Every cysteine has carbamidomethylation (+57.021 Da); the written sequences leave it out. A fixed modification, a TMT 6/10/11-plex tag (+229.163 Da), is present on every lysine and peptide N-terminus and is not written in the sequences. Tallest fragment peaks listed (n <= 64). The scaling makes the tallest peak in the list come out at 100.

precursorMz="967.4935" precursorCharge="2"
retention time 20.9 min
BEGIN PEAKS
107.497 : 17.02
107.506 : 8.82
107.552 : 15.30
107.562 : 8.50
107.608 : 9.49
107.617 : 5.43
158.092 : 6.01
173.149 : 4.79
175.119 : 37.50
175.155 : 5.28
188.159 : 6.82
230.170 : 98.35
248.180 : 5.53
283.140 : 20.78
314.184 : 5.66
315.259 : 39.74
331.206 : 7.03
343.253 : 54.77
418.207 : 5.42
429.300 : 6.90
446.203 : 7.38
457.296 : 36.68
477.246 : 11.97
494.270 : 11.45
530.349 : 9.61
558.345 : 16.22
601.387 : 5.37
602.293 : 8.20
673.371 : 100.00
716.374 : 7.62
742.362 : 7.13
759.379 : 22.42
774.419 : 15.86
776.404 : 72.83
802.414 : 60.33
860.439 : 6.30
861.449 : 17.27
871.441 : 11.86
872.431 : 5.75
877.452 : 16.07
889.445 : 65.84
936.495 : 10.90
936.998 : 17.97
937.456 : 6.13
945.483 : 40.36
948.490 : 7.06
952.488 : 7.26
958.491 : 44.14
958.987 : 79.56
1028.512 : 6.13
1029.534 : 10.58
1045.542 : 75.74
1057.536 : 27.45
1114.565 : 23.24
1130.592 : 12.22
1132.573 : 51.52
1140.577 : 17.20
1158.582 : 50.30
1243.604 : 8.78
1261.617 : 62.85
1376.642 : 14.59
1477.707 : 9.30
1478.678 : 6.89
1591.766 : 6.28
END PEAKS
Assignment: LNTDESPATPGQYGVR
Probability: 0.99
Modifications: only the fixed ones
Molecular formula: C80[13C]4H133N22[15N]O29
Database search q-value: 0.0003
Neutral mass: 1932.972 Da
Residues whose order the peaks leave open: P10-Q12, G14-V15
Ion assignments: 175.119 y1, 331.206 y3, 494.270 y4, 776.404 y7, 877.452 y8, 948.490 y9, 1045.542 y10, 1132.573 y11, 1261.617 y12, 1376.642 y13, 343.253 b1, 457.296 b2, 558.345 b3, 673.371 b4, 802.414 b5, 889.445 b6, 1057.536 b8, 1158.582 b9, 158.092 y1-NH3, 314.184 y3-NH3, 477.246 y4-NH3, 759.379 y7-NH3, 1028.512 y10-NH3, 1114.565 y11-H2O, 1243.604 y12-H2O, 871.441 b6-H2O, 1140.577 b9-H2O, 315.259 a1, 429.300 a2, 530.349 a3, 774.419 a5, 861.449 a6, 1029.534 a8, 1130.592 a9, 958.491 parent-H2O++, 958.987 parent-NH3++, 283.140 internal-PGQ, 446.203 internal-PGQY, 602.293 internal-PGQYGV, 230.170 tag ion

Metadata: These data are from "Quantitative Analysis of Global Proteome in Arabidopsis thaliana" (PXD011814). The sample analysed here came from Arabidopsis thaliana. The sample: material: seedling. Enzyme: trypsin. Instrument and fragmentation method: Q Exactive, HCD.